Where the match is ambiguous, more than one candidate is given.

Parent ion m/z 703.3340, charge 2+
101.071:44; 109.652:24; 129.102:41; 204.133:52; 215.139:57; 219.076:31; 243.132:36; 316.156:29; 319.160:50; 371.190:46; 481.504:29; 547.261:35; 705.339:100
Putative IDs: {"LEQAC(+57.02)VGTVEN(+0.98)GK": 0.99}
Modifications: carbamidomethylation on C5 and deamidation on N11 | Bond coverage: 6 of 12 | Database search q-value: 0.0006 | Neutral mass: 1404.653 Da
Ions assigned:
immonium Q 101.071
y1-H2O 129.102
y2 204.133
a2 215.139
b2 243.132
y3 319.160
b3 371.190
y5 547.261
y7 705.339

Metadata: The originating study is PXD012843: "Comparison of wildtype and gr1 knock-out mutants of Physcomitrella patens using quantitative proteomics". Sample source (organism): Physcomitrium patens. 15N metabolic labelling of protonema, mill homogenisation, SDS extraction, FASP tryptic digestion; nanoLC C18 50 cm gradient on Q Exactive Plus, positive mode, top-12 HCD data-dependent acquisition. Sample conditions: material: protonema; treatment: high light; time: 1 h; mixed genotypes: wild type background (plastid roGFP2 sensor line) and gr1 knockout. Digested with trypsin. Peptides were fragmented with HCD.